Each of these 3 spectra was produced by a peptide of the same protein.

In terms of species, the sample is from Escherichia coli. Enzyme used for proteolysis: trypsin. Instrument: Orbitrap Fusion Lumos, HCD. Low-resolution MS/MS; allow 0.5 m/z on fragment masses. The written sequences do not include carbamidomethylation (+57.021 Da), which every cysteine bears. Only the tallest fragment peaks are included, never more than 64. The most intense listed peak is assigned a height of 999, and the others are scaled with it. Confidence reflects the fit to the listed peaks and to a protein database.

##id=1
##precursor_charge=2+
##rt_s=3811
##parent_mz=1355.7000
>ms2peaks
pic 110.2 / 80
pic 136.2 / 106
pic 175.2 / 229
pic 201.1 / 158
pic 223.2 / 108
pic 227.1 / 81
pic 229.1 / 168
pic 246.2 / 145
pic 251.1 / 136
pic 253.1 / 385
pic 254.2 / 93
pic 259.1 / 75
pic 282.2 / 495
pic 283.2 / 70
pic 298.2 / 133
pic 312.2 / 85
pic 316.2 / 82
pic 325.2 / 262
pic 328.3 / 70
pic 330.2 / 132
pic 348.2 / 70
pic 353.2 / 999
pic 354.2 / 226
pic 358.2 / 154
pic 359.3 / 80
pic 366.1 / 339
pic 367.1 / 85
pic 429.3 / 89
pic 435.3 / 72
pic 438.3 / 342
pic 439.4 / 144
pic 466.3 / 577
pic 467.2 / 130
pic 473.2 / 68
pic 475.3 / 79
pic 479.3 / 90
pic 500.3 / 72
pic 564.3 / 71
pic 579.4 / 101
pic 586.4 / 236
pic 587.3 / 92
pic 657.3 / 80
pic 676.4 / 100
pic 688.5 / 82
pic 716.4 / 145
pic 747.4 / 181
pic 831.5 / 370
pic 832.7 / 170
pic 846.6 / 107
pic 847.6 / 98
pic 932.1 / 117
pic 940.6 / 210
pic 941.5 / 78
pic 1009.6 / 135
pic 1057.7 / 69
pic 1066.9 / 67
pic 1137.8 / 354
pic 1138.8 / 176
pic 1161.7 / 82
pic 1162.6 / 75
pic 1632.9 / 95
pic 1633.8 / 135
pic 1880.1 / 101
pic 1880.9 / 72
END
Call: [-17.0265]-QVAAILHDPEASENDKYVALQFLR, 99%
Labelled peaks:
110.2  imm. H
136.2  imm. Y
175.2  y1+
282.2  b3+
325.2  a4+
353.2  b4+
354.2  b4+ M+1
435.3  y3+
438.3  a5+
466.3  b5+
467.2  b5+ M+1
579.4  b6+
676.4  y5+
688.5  a7+
716.4  b7+
747.4  y6+
831.5  b8+
832.7  b8+ M+1
846.6  y7+
940.6  y16++
1009.6  y8+
1137.8  y9+
1138.8  y9+ M+1
1880.1  y16+
1880.9  y16+ M+1

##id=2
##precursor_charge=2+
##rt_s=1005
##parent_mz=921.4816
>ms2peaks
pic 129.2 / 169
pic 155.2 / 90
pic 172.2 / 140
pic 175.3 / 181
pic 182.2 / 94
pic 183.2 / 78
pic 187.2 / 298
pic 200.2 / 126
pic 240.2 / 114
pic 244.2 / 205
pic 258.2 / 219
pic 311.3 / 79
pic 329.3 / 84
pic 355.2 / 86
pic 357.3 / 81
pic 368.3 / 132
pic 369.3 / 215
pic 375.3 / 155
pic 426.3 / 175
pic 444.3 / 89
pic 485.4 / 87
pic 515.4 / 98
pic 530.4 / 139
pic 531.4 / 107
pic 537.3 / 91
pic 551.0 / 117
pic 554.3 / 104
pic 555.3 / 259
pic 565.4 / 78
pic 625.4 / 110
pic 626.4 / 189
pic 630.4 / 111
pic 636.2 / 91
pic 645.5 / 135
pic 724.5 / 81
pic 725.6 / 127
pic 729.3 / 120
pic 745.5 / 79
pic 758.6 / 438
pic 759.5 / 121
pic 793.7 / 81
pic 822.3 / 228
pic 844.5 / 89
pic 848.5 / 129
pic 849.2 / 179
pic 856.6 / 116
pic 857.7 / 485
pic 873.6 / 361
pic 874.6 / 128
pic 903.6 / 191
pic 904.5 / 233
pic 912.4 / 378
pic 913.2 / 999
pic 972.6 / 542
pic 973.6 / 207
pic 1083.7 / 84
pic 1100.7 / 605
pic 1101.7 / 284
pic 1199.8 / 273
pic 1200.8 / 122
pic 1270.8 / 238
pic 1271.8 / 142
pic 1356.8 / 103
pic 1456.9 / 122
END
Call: QAGEGEAVKVDLNRPMK, 99%
Labelled peaks:
129.2  y1-H2O+
172.2  a2+
182.2  b2-H2O+
200.2  b2+
240.2  b3-NH3+
357.3  y3-H2O+
368.3  b4-H2O+
369.3  b4-NH3+
375.3  y3+
426.3  b5-NH3+
485.4  b10++
531.4  y4+
551.0  y9++
554.3  b6-H2O+
555.3  b6-NH3+
625.4  b7-H2O+
626.4  b7-NH3+
636.2  y11++
645.5  y5+
724.5  b8-H2O+
758.6  y6+
759.5  y6+ M+1
793.7  y14++
848.5  b16++ or y16-H2O++
857.7  y16++
873.6  y7+
874.6  y7+ M+1
912.4  precursor-H2O++
972.6  y8+
973.6  y8+ M+1
1100.7  y9+
1101.7  y9+ M+1
1199.8  y10+
1200.8  y10+ M+1
1270.8  y11+
1271.8  y11+ M+1
1456.9  y13+

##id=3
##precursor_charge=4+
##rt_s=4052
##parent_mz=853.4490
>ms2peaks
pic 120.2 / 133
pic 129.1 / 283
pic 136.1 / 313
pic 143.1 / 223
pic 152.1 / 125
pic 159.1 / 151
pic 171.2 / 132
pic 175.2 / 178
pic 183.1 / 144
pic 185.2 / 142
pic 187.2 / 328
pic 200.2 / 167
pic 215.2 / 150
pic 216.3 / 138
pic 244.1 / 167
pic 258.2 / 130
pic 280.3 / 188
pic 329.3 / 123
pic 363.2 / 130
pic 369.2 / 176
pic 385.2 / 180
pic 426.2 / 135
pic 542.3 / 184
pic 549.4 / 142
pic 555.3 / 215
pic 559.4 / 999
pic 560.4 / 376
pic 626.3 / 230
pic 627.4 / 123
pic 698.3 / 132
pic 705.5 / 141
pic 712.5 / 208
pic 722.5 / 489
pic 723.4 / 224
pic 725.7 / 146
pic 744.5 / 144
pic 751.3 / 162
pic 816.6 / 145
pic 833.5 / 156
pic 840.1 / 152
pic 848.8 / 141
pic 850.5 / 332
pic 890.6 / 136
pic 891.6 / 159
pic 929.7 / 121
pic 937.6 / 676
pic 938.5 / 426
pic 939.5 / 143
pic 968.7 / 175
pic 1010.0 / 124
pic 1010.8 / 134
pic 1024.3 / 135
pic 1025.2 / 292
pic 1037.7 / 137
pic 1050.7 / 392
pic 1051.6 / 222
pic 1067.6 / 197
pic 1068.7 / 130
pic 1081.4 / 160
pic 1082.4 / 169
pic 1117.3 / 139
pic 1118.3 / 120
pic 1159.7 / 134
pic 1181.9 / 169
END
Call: [-17.0265]-QAGEGEAVKVDLNRPMKEILAQLSQYPVSTR, 99%
Labelled peaks:
136.1  imm. Y
175.2  y1+
183.1  b2+
280.3  y5++
363.2  y3+
369.2  b4+
426.2  b5+
555.3  b6+
559.4  y5+
560.4  y5+ M+1
626.3  b7+
627.4  b7+ M+1
705.5  y6-NH3+
722.5  y6+
723.4  y6+ M+1
833.5  y7-NH3+
840.1  b16++
850.5  y7+
937.6  y8+
938.5  y8+ M+1
968.7  b18++
1025.2  b19++
1050.7  y9+
1051.6  y9+ M+1
1067.6  b11+
1068.7  b11+ M+1
1117.3  b21++

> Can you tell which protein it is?
Fumarate hydratase class I, anaerobic (fumB, P14407).

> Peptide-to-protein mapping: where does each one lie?
QVAAILHDPEASENDKYVALQFLR (69-92), QAGEGEAVKVDLNRPMK (352-368), QAGEGEAVKVDLNRPMKEILAQLSQYPVSTR (352-382).

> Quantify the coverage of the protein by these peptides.
The peptides include 55 of the 548 residues of the protein (10%).